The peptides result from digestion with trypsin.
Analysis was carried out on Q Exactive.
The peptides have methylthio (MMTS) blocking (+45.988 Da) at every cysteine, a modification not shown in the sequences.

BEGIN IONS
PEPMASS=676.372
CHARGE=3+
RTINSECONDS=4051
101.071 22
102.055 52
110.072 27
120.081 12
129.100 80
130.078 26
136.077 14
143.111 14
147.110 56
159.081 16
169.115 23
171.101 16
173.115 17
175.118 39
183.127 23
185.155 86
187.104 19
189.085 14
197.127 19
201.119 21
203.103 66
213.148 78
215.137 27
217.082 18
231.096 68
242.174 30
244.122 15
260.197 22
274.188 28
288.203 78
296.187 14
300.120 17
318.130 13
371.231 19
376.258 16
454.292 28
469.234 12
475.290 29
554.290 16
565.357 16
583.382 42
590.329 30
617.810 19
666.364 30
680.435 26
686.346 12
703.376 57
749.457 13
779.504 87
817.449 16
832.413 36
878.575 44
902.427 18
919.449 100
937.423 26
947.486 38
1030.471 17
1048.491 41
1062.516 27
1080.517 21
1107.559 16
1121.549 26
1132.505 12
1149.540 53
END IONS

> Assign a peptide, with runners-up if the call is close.
VLLKEPVVTESENNSQIK
Estimated confidence: 99%
Not ruled out: none close

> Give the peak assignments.
101.071 is imm Q; 102.055 is imm E; 260.197 is y2; 300.120 is internal TES-H2O; 318.130 is internal TES; 371.231 is y3-NH3; 475.290 is y4; 583.382 is b5; 680.435 is b6; 686.346 is y6-NH3; 703.376 is y6; 779.504 is b7; 832.413 is y7; 878.575 is b8; 902.427 is y8-NH3; 919.449 is y8; 1048.491 is y9; 1132.505 is y10-NH3; 1149.540 is y10

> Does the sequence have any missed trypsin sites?
Total missed: 1 (after K4).

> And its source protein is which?
Anamorsin (CIAPIN1, Q5ZJA2), residues 93 to 110.

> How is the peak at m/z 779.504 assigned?
The signal at m/z 779.504 corresponds to b7, namely the first 7 residues (VLLKEPV), charge 1+.